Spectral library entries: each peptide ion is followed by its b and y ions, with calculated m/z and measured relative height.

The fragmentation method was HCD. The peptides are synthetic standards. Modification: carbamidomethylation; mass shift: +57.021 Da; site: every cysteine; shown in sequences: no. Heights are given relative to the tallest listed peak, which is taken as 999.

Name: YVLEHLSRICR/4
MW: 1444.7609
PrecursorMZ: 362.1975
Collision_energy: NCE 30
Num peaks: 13
175.119 83 y1
263.139 28 b2
314.508 375 y7 3+
335.150 28 y2
346.187 208 y5 2+
357.522 42 y8 3+
395.217 111 y9 3+
402.729 458 y6 2+
428.240 28 y10 3+
448.234 42 y3
471.259 860 y7 2+
535.780 999 y8 2+
592.322 527 y9 2+

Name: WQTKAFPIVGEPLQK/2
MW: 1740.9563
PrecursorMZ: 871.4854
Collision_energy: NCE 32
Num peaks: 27
147.113 90 y1
275.171 170 y2
315.145 400 b2
388.255 50 y3
416.193 140 b3
485.308 979 y4
544.288 60 b4
614.351 50 y5
615.325 270 b5
629.335 30 b11 2+
663.893 90 y12 2+
671.372 380 y6
714.417 150 y13 2+
734.403 80 b13 2+
762.393 310 b6
770.441 210 y7
778.446 40 y14 2+
883.525 40 y8
972.530 60 b8
980.578 999 y9
1071.599 110 b9
1127.646 380 y10
1198.683 350 y11
1257.663 180 b11
1326.778 130 y12
1427.826 280 y13
1467.799 60 b13

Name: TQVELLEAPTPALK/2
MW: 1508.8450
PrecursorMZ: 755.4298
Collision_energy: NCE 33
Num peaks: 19
147.113 30 y1
230.114 999 b2
260.197 50 y2
329.182 230 b3
331.234 20 y3
428.287 519 y4
458.225 170 b4
529.334 30 y5
571.309 80 b5
626.387 440 y6
684.393 30 b6
697.424 360 y7
813.435 10 b7
826.467 360 y8
884.472 10 b8
939.551 360 y9
1052.635 210 y10
1181.678 240 y11
1280.746 250 y12

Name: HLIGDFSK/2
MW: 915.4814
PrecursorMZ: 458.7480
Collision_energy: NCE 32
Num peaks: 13
147.113 300 y1
234.145 400 y2
251.150 999 b2
364.234 120 b3
381.213 410 y3
421.256 30 b4
496.240 80 y4
536.283 400 b5
553.262 350 y5
666.346 789 y6
683.351 150 b6
770.383 50 b7
779.430 410 y7

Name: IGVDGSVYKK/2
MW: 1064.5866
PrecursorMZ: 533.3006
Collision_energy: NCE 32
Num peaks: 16
147.113 160 y1
171.113 320 b2
270.181 50 b3
275.208 160 y2
341.200 20 y6 2+
385.208 70 b4
398.714 70 y7 2+
438.271 250 y3
448.248 140 y8 2+
476.759 310 y9 2+
537.340 60 y4
624.372 60 y5
681.393 410 y6
796.420 839 y7
895.488 240 y8
952.510 999 y9

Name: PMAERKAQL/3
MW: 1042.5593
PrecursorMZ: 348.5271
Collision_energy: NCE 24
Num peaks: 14
132.102 140 y1
229.101 70 b2
260.160 10 y2
293.144 20 b5 2+
300.138 20 b3
308.200 20 y5 2+
357.192 20 b6 2+
372.722 10 y6 2+
392.710 60 b7 2+
408.240 340 y7 2+
456.740 120 b8 2+
473.761 999 y8 2+
744.436 20 y6
784.413 10 b7

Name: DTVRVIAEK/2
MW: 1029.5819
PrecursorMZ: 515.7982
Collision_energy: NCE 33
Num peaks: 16
147.113 999 y1
217.082 212 b2
276.155 242 y2
342.706 61 b6 2+
347.193 333 y3
378.224 30 b7 2+
407.761 61 y7 2+
458.285 545 y8 2+
460.277 61 y4
472.251 151 b4
571.320 242 b5
684.404 333 b6
715.446 61 y6
755.441 575 b7
814.515 61 y7
884.484 666 b8

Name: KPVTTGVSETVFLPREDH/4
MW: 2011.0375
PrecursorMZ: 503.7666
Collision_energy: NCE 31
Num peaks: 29
156.077 460 y1
226.155 50 b2
271.104 70 y2
292.674 10 b6 2+
325.223 100 b3
327.154 140 y5 2+
338.179 10 y8 3+
383.696 160 y6 2+
385.724 60 b8 2+
426.271 50 b4
450.245 10 b9 2+
457.230 609 y7 2+
500.769 20 b10 2+
506.764 300 y8 2+
527.319 80 b5
556.247 20 y4
557.288 420 y9 2+
584.340 999 b6
621.809 90 y10 2+
653.300 689 y5
665.325 230 y11 2+
683.409 450 b7
766.384 240 y6
770.441 70 b8
899.483 30 b9
913.453 420 y7
1000.531 10 b10
1012.521 50 y8
1113.569 30 y9

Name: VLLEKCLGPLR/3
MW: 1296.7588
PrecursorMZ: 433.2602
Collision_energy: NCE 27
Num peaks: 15
175.119 50 y1
193.132 20 y3 2+
213.160 210 b2
288.203 10 y2
385.256 110 y3
422.247 390 y7 2+
442.277 310 y4
486.768 220 y8 2+
543.310 999 y9 2+
555.361 170 y5
599.852 509 y10 2+
715.392 340 y6
743.412 20 b6
843.487 160 y7
972.530 60 y8

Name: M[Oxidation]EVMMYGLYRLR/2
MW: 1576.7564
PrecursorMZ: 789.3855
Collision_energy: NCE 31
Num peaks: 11
175.119 989 y1
277.085 310 b2
376.154 450 b3
470.772 180 y7 2+
536.292 180 y8 2+
601.812 200 y9 2+
651.346 999 y10 2+
777.473 240 y6
940.536 190 y7
1071.577 270 y8
1202.617 370 y9

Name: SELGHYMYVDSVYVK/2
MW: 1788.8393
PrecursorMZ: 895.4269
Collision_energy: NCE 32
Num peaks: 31
147.113 999 y1
217.082 440 b2
246.181 709 y2
330.166 60 b3
409.245 779 y3
508.313 70 y4
524.246 619 b5
540.745 40 b9 2+
595.345 390 y5
598.258 230 b10 2+
641.774 300 b11 2+
687.310 639 b6
691.308 70 b12 2+
702.337 490 y11 2+
710.372 180 y6
730.848 190 y12 2+
787.390 180 y13 2+
809.440 240 y7
818.350 350 b7
972.504 410 y8
981.413 410 b8
1080.482 400 b9
1103.544 589 y9
1195.509 350 b10
1266.608 629 y10
1282.541 380 b11
1381.609 250 b12
1403.666 90 y11
1460.688 120 y12
1544.673 220 b13
1643.741 50 b14

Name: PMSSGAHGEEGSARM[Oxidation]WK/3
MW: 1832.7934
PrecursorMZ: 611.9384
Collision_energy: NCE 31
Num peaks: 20
147.113 20 y1
229.101 150 b2
316.133 50 b3
334.645 10 b7 2+
426.213 30 y7 2+
427.677 20 b9 2+
490.735 20 y8 2+
583.767 50 y10 2+
652.296 100 y11 2+
668.282 20 b7
687.815 30 y12 2+
716.325 100 y13 2+
751.312 20 b15 2+
759.841 130 y14 2+
803.357 999 y15 2+
844.351 10 b16 2+
851.419 40 y7
868.878 470 y16 2+
980.462 30 y8
1166.526 70 y10

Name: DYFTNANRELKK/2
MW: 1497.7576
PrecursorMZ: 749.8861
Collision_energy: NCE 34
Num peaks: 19
147.113 569 y1
275.208 360 y2
279.098 999 b2
388.292 120 y3
426.166 170 b3
486.783 60 y8 2+
527.214 70 b4
537.307 250 y9 2+
610.841 430 y10 2+
692.373 260 y11 2+
787.478 220 y6
858.516 300 y7
972.559 490 y8
982.438 60 b8
1073.606 809 y9
1111.480 310 b9
1220.675 340 y10
1224.564 240 b10
1352.659 240 b11